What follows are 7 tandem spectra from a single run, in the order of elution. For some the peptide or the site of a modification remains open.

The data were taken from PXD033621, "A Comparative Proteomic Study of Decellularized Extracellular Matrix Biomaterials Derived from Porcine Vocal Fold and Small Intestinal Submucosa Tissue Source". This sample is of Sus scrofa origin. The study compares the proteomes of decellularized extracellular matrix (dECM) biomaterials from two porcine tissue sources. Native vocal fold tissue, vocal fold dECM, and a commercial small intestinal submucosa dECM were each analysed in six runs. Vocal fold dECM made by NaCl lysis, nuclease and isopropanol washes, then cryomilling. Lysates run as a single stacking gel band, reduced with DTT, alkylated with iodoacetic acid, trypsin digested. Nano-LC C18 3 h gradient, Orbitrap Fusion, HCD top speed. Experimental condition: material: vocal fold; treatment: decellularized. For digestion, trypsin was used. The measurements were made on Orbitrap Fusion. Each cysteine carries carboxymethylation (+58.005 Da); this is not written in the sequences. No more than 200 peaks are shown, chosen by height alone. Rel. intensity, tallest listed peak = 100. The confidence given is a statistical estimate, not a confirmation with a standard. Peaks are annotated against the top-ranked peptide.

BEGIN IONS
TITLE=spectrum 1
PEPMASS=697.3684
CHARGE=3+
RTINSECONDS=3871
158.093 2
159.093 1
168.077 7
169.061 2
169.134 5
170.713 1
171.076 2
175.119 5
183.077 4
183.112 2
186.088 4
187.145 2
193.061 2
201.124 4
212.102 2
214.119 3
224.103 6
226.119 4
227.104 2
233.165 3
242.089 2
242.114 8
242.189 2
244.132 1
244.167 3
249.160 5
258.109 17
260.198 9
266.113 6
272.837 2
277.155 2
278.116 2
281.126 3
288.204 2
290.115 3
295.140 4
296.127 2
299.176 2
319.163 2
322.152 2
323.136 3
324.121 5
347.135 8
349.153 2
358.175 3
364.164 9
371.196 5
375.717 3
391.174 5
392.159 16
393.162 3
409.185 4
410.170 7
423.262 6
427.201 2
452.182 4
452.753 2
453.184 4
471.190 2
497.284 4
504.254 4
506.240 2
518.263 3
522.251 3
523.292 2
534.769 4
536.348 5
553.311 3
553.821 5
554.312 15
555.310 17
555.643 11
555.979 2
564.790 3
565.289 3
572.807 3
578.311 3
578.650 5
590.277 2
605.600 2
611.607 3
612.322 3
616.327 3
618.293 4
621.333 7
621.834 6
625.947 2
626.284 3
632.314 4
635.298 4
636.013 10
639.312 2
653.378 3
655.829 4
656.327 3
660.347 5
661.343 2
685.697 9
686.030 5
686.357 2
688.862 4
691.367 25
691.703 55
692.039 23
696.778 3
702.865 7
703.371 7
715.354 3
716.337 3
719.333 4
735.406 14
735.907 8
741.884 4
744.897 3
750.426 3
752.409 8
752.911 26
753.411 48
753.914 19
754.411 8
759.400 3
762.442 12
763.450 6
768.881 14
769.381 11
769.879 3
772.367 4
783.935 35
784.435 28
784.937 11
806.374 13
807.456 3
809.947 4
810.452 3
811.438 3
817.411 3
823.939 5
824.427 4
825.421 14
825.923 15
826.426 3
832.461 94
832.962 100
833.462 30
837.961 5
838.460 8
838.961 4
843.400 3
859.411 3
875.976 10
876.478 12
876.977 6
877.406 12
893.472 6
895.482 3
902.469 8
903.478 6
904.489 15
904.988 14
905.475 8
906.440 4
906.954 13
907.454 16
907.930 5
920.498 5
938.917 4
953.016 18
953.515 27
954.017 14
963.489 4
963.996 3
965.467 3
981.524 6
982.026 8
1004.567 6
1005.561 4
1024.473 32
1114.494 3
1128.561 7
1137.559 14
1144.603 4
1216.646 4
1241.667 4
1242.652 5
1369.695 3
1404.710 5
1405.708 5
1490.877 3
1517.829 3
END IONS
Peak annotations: a2 at 158.09, b2-H2O at 168.08, b2-NH3 at 169.06, b2 at 186.09, internal-GPG at 212.10, internal-PGS-H2O at 224.10, internal-EP at 227.10, internal-PGS at 242.11, y2-H2O at 242.19, internal-LY-CO at 249.16, y2 at 260.20, b3-NH3 at 266.11, internal-LY at 277.16, b4-H2O at 322.15, b4-NH3 at 323.14, b5-H2O at 409.19, b5-NH3 at 410.17, y3 at 423.26, b6-H2O at 506.24, b11-H2O++ at 534.77, y4 at 536.35, b13-H2O++ at 655.83, b13-H2O++ M+1 at 656.33, internal-PPPRPD at 660.35, prec-H2O+++ at 691.37, prec-H2O+++ M+1 at 691.70, prec-H2O+++ M+2 at 692.04, y12++ at 735.41, y12++ M+1 at 735.91, y6 at 762.44, y6 M+1 at 763.45, b15-H2O++ at 768.88, b15-H2O++ M+1 at 769.38, b15-H2O++ M+2 at 769.88, y13++ at 783.94, y13++ M+1 at 784.44, y13++ M+2 at 784.94, y14-NH3++ at 823.94, b16-H2O++ at 825.42, b16-H2O++ M+1 at 825.92, b16-H2O++ M+2 at 826.43, y14++ at 832.46, y14++ M+1 at 832.96, y14++ M+2 at 833.46, y15++ at 875.98, y15++ M+1 at 876.48, y15++ M+2 at 876.98, y16-H2O++ at 895.48, y16++ at 904.49, y16++ M+1 at 904.99, b17-H2O++ at 906.95, b17-H2O++ M+1 at 907.45, y17++ at 953.02, y17++ M+1 at 953.52, y17++ M+2 at 954.02, b18-H2O++ at 963.49, b18-H2O++ M+1 at 964.00, y18++ at 981.52, y18++ M+1 at 982.03, y8 at 1004.57, y10 at 1216.65
Candidates:
  QGPGSPPPRPDLEPELYLK (0.99)
Monoisotopic mass: 2089.0844 Da
Explained intensity: 53%
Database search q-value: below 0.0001

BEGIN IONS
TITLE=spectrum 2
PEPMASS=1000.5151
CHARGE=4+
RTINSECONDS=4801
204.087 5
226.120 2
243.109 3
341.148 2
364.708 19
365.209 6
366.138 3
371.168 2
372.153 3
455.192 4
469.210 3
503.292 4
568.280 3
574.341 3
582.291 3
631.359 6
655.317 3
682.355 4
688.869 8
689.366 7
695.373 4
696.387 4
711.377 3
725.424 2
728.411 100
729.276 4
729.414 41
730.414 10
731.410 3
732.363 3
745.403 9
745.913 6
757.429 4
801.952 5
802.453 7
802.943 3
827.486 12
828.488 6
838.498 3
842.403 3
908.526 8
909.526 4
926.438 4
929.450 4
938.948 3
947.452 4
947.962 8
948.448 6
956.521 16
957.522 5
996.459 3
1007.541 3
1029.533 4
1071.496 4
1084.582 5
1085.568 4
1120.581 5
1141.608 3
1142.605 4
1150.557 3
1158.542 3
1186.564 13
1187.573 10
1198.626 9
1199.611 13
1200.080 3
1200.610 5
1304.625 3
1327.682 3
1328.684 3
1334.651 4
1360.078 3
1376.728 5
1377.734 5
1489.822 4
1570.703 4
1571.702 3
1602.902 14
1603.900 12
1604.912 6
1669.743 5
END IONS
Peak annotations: internal-PQ at 226.12, internal-NQ at 243.11, internal-PDQ at 341.15, y8++ at 364.71, y8++ M+1 at 365.21, internal-DQQ at 372.15, internal-PNQD at 455.19, internal-PDQQ at 469.21, y5 at 503.29, internal-PNQDL at 568.28, y6 at 574.34, internal-PDQQL at 582.29, y7 at 631.36, b12++ at 688.87, b12++ M+1 at 689.37, internal-PDQQLL at 695.37, y8-NH3 at 711.38, y8 at 728.41, y8 M+1 at 729.41, y8 M+2 at 730.41, b13++ at 745.40, b14++ at 801.95, b14++ M+1 at 802.45, y9 at 827.49, y9 M+1 at 828.49, b8 at 908.53, b8 M+1 at 909.53, y10 at 956.52, y10 M+1 at 957.52, y22++ at 1029.53, y11 at 1084.58, b19++ at 1085.57, b20-NH3++ at 1120.58, y12 at 1141.61, y12 M+1 at 1142.61, y24++ at 1150.56, y13 at 1198.63, b12 at 1376.73, b12 M+1 at 1377.73, b13 at 1489.82, b14 at 1602.90, b14 M+1 at 1603.90, b14 M+2 at 1604.91
Candidates:
  LIEKPQQAPDQQLLPNQDLSSTVEGAGGQEVPGAGALSR (0.90)
Monoisotopic mass: 3998.0345 Da
Explained intensity: 70%
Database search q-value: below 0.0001

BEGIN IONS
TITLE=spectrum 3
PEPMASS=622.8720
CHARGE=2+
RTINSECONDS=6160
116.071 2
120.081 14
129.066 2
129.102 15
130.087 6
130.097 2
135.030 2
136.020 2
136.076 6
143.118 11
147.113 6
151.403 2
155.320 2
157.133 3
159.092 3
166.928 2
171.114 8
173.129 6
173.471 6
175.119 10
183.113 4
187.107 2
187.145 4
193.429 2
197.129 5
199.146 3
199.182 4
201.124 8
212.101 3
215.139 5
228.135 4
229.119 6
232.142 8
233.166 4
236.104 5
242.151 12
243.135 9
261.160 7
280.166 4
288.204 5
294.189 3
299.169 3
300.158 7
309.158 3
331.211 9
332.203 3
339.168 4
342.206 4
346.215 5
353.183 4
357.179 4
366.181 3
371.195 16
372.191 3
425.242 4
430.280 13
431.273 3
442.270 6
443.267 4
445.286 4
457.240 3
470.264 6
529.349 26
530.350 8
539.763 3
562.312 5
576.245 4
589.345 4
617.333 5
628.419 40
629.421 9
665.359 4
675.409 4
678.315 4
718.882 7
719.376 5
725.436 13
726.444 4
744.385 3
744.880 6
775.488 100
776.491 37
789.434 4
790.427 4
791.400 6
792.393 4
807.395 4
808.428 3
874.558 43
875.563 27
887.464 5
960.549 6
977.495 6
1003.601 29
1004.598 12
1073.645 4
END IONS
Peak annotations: imm(F) at 120.08, b2 at 129.07, internal-GL-CO at 143.12, internal-GL at 171.11, y1 at 175.12, internal-VV at 199.15, internal-EV-CO at 201.12, internal-LE-CO at 215.14, internal-EV at 229.12, y2 at 232.14, b3 at 242.15, internal-LE at 243.14, internal-GLE at 300.16, y3 at 331.21, internal-LEV at 342.21, internal-VFV at 346.22, b4-H2O at 353.18, b4 at 371.20, y4 at 430.28, a5 at 442.27, internal-VFVV at 445.29, b5 at 470.26, y5 at 529.35, y5 M+1 at 530.35, b6 at 617.33, y6 at 628.42, y6 M+1 at 629.42, y7 at 775.49, y7 M+1 at 776.49, y8 at 874.56, y8 M+1 at 875.56, y9 at 1003.60, y9 M+1 at 1004.60
Candidates:
  AGLEVFVVVVGR (0.99)
Monoisotopic mass: 1243.7289 Da
Explained intensity: 65%
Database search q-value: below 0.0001

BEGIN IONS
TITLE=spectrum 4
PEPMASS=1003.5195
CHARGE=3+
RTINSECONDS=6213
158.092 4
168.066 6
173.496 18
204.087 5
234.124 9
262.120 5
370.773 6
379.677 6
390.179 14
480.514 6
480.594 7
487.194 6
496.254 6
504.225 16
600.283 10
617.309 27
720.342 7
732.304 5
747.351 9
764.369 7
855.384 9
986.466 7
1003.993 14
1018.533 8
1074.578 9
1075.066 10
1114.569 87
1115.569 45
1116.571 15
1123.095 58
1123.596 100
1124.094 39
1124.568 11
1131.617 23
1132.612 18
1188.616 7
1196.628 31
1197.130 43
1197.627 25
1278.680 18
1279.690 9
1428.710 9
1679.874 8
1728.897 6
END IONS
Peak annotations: a2 at 234.12, b2 at 262.12, b3 at 390.18, b4-NH3 at 487.19, b4 at 504.23, b5-NH3 at 600.28, b5 at 617.31, y6 at 720.34, b6-NH3 at 747.35, b6 at 764.37, y20++ at 1074.58, y10 at 1114.57, y10 M+1 at 1115.57, y10 M+2 at 1116.57, y21++ at 1123.10, y21++ M+1 at 1123.60, y21++ M+2 at 1124.09, b22++ at 1188.62, y22++ at 1196.63, y22++ M+1 at 1197.13, y22++ M+2 at 1197.63, y13 at 1428.71
Candidates:
  NFQNIFPPSATLHLSNIPPSISEEDLK (0.90)
Monoisotopic mass: 3007.5291 Da
Explained intensity: 74%
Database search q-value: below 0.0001

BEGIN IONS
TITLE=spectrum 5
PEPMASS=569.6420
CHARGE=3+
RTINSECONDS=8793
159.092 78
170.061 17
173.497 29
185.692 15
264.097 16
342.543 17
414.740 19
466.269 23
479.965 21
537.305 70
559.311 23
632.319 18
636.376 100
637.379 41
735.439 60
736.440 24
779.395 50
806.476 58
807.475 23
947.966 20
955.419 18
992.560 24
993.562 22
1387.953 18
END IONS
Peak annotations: imm(W) at 159.09, y4 at 466.27, y5 at 537.31, y6 at 636.38, y6 M+1 at 637.38, y7 at 735.44, y7 M+1 at 736.44, y8 at 806.48, y8 M+1 at 807.48, y9 at 992.56, y9 M+1 at 993.56
Candidates:
  ASTNEVLWAVVAAFTK (0.90)
Monoisotopic mass: 1705.9039 Da
Explained intensity: 65%
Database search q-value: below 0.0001

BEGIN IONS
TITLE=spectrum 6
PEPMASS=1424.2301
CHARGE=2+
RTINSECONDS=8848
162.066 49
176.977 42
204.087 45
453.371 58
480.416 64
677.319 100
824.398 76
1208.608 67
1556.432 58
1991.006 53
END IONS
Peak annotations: y7 at 677.32, y8 at 824.40, y12 at 1208.61
Candidates:
  LFENQLIGPESIANIGDVLFTGTADGR (0.60)
  another sequence or form (0.40)

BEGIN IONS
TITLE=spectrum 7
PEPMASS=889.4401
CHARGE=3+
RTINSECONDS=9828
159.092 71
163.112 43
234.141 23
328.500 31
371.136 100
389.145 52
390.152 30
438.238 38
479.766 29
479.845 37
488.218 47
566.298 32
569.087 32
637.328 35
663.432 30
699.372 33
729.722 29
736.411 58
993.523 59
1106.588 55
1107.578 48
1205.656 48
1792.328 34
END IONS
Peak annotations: imm(W) at 159.09, b3-H2O at 371.14, b3 at 389.15, b3 M+1 at 390.15, y4 at 438.24, b4 at 488.22, y5 at 566.30, y6 at 637.33, y7 at 736.41, y9 at 993.52, y10 at 1106.59, y11 at 1205.66
Candidates:
  DSWVFGGIDPTSGAAVLQEVAQSFGK (0.90)
Monoisotopic mass: 2665.3024 Da
Explained intensity: 63%
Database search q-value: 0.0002